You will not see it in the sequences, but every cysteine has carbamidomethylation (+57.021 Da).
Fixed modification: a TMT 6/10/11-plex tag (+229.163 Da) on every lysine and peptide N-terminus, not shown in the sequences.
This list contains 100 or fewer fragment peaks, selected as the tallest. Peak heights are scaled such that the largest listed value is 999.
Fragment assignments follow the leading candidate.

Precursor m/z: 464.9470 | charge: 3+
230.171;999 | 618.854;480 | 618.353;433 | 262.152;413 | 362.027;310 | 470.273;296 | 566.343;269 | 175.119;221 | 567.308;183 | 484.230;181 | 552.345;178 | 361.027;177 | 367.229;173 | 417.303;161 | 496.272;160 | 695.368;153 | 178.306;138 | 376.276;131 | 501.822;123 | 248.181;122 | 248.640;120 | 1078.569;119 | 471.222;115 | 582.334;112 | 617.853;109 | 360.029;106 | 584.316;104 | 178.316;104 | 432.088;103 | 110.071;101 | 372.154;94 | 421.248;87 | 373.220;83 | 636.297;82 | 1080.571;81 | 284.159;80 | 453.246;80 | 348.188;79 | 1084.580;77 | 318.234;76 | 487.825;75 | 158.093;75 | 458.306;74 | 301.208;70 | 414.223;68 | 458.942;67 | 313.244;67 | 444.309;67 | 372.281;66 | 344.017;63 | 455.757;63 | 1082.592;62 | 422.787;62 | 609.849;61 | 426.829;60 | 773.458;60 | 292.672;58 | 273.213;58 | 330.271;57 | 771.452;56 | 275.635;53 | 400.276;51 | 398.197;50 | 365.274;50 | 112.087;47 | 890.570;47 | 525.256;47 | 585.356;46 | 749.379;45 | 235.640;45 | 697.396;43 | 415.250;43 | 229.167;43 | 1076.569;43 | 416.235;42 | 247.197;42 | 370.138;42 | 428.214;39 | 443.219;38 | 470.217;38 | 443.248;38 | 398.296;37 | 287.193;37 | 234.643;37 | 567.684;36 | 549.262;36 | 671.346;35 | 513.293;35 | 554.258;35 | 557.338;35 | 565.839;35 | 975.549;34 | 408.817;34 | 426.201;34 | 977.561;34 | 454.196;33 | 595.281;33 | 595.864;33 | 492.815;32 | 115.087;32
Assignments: 112.087 = imm R-NH3, 158.093 = y(1)-NH3, 175.119 = y(1), 230.171 = tag ion, 262.152 = y(2), 287.193 = b(1), 422.787 = b(4)(2+), 458.306 = b(5)(2+), 458.942 = precursor-H2O(3+), 492.815 = b(6)-H2O(2+), 501.822 = b(6)(2+), 549.262 = y(5), 557.338 = b(7)-H2O(2+), 566.343 = b(7)(2+), 636.297 = y(6), 749.379 = y(7)
Possible identities: {"GKISASESR": "99%"}
Modifications: only the fixed ones | Elemental formula: C53[13C]8H107N15[15N]2O19 | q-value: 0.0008 | Protein match: ATP synthase subunit alpha, chloroplastic (atpA, P56757) | Neutral mass: 1391.819 Da

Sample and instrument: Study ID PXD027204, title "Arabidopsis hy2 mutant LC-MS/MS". The sample originates from Arabidopsis thaliana. Sample details: strain: Col-4; material: seedlings; genotype: wild type; medium: half-strength Murashige and Skoog, 1% sucrose, agar; fraction: 5. Protein digestion was performed with trypsin. For these measurements the instrument was Orbitrap Fusion Lumos and fragmentation was done by HCD.